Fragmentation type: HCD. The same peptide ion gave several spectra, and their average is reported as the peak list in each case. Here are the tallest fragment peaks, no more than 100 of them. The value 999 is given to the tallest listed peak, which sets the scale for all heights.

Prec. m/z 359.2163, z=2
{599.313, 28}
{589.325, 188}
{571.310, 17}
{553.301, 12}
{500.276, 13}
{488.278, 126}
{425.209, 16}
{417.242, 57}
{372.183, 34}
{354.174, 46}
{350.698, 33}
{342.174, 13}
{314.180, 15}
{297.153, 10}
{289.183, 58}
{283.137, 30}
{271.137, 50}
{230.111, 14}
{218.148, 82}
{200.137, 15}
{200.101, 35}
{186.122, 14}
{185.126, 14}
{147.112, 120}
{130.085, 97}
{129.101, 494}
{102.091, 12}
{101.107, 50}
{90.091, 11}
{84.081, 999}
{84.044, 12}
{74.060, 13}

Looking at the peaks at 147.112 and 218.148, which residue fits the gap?
Spacing 71.036 -> alanine (A), residue mass 71.037.

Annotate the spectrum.
147.112	y1+
218.148	y2+
289.183	y3+
417.242	y5+
488.278	y6+
589.325	y7+
500.276	b6+
571.310	b7+
129.101	y1-H2O+
130.085	y1-NH3+
200.137	y2-H2O+
553.301	b7-H2O+
101.107	a1+
350.698	prec-NH3++
200.101	internal-AGA
230.111	internal-TAG
271.137	internal-AGAA
74.060	imm(T)
84.081	imm(K-NH3)

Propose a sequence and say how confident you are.
KTAGAAAK
Conf.: 99%

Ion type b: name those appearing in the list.
b6 and b7.

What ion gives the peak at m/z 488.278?
At m/z 488.278: y6+, corresponding to the last 6 residues (AGAAAK), charge 1+.

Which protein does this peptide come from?
Histone H1.1 (H1-1, P43275), residues 137 to 144.